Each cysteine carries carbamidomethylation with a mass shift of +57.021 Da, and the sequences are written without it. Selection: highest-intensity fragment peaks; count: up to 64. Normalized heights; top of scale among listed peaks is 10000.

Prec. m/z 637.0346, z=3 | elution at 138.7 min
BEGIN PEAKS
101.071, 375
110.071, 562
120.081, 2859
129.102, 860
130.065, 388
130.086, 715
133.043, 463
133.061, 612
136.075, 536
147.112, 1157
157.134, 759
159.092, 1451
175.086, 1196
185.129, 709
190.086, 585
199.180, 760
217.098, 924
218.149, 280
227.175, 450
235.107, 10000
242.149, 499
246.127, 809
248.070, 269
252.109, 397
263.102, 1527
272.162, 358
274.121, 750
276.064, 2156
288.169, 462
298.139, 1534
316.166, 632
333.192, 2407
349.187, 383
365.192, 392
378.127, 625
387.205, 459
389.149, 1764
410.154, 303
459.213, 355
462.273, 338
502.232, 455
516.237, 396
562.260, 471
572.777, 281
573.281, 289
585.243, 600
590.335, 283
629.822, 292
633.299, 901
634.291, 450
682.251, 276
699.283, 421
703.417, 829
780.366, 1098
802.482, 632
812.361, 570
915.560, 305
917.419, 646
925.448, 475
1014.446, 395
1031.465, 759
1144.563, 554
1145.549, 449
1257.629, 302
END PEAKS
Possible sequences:
* ALSPLQQQQLVLQIMAK (confidence 0.90)
Modifications: none
Formula: C85H149N23O24S
Monoisotopic mass: 1908.0867 Da
Precursor error: -2.5 ppm
Bonds covered: 10 of 16
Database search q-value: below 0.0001
Protein match: GYF domain-containing protein (DPMN_120162, A0A9D4GJW4)
Position in protein: 664-680
Observed mass: 1908.082 Da
Labelled peaks:
BEGIN PEAKS
101.071, 375 [immonium Q]
110.071, 562 [unknown]
120.081, 2859 [unknown]
129.102, 860 [y1-H2O]
130.065, 388 [unknown]
130.086, 715 [y1-NH3]
133.043, 463 [unknown]
133.061, 612 [unknown]
136.075, 536 [unknown]
147.112, 1157 [y1]
157.134, 759 [a2]
159.092, 1451 [unknown]
175.086, 1196 [unknown]
185.129, 709 [b2]
190.086, 585 [unknown]
199.180, 760 [unknown]
217.098, 924 [unknown]
218.149, 280 [y2]
227.175, 450 [unknown]
235.107, 10000 [unknown]
242.149, 499 [unknown]
246.127, 809 [unknown]
248.070, 269 [unknown]
252.109, 397 [unknown]
263.102, 1527 [unknown]
272.162, 358 [b3]
274.121, 750 [unknown]
276.064, 2156 [unknown]
288.169, 462 [unknown]
298.139, 1534 [unknown]
316.166, 632 [unknown]
333.192, 2407 [unknown]
349.187, 383 [y3]
365.192, 392 [unknown]
378.127, 625 [unknown]
387.205, 459 [unknown]
389.149, 1764 [unknown]
410.154, 303 [unknown]
459.213, 355 [unknown]
462.273, 338 [y4]
502.232, 455 [unknown]
516.237, 396 [unknown]
562.260, 471 [unknown]
572.777, 281 [unknown]
573.281, 289 [unknown]
585.243, 600 [unknown]
590.335, 283 [y5]
629.822, 292 [unknown]
633.299, 901 [unknown]
634.291, 450 [unknown]
682.251, 276 [unknown]
699.283, 421 [unknown]
703.417, 829 [y6]
780.366, 1098 [unknown]
802.482, 632 [y7]
812.361, 570 [unknown]
915.560, 305 [y8]
917.419, 646 [unknown]
925.448, 475 [unknown]
1014.446, 395 [unknown]
1031.465, 759 [unknown]
1144.563, 554 [unknown]
1145.549, 449 [unknown]
1257.629, 302 [unknown]
END PEAKS
Apparently also in the isolation window: DFDCLIINHFANDWK, 3+, precursor 636.63. Ions: b2 (263.10), y2 (333.19), b3 (378.13), y4 (562.26), y5 (633.30), y6 (780.37), y7 (917.42), y8 (1031.47), y10 (1257.63)

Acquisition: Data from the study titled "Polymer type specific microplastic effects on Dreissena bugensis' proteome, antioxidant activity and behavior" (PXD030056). Derived from Dreissena rostriformis bugensis. Digestive gland lysed in urea/thiourea/CHAPS buffer, sonicated, reduced, alkylated and trypsin-digested in solution; nano-LC on PepMap C18 (50 cm) with 170 min gradient; Q Exactive HF-X data-dependent acquisition, top 15. Sample details: material: digestive gland. Proteolytic enzyme: trypsin. Mass spectrometer: Q Exactive HF-X.